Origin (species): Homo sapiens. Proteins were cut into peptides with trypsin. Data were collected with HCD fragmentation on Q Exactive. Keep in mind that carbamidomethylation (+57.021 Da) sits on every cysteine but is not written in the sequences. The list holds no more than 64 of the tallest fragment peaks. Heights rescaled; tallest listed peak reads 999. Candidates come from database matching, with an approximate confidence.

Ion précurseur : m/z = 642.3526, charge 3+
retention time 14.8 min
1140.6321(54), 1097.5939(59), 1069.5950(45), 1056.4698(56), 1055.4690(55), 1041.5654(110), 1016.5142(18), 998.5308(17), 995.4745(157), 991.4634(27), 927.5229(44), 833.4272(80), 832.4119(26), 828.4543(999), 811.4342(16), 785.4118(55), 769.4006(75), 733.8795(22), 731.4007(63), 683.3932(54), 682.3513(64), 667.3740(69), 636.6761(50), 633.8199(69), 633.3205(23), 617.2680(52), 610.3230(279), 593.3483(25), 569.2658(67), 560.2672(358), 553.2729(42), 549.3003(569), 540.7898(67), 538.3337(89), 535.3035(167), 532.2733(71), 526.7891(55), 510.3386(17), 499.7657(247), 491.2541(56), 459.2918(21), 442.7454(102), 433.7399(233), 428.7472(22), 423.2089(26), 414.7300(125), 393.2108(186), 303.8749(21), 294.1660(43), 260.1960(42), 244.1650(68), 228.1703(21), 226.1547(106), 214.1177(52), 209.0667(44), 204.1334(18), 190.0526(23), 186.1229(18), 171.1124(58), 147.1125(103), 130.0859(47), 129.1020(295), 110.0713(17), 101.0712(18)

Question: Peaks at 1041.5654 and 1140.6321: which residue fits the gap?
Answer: Delta = 99.0667; match: valine (V) (residue mass 99.0684).

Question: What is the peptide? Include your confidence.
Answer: HREHPKVNVPGSQAQLK - 0.99

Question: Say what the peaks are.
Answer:
- y8, 828.4543
- b9++, 549.3003
- b4, 560.2672
- y1-H2O, 129.1020
- b8++, 499.7657
- b7-H2O++, 433.7399
- b6++, 393.2108
- y8++, 414.7300
- y10, 1041.5654
- int PK, 226.1547
- y1, 147.1125
- b7++, 442.7454
- int PKVNV, 538.3337
- b15++, 833.4272
- b14++, 769.4006
- a4, 532.2733
- int PGSQAQ, 569.2658
- b9-NH3++, 540.7898
- y7, 731.4007
- b9, 1097.5939
- b8-NH3++, 491.2541
- b6, 785.4118
- y11, 1140.6321
- y13++, 683.3932
- int VN, 214.1177
- precursor-NH3+++, 636.6761
- y1-NH3, 130.0859
- a9, 1069.5950
- y9, 927.5229
- b2, 294.1660
- y2, 260.1960
- b3, 423.2089
- b13++, 733.8795
- int KV, 228.1703
- y4, 459.2918
- immonium Q, 101.0712
- int VN-CO, 186.1229
- immonium H, 110.0713
- b8, 998.5308
- y8-NH3, 811.4342

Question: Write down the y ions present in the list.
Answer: y1, y2, y4, y7, y8, y9, y10, y11 and y13.

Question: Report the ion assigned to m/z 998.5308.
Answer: m/z 998.5308 corresponds to b8, i.e. the first 8 residues (HREHPKVN), charge 1+.

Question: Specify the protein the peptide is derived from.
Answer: Nucleobindin-1 (NUCB1, Q02818), residues 213 to 229.

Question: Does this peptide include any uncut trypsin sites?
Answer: 2, namely after R2 and K6.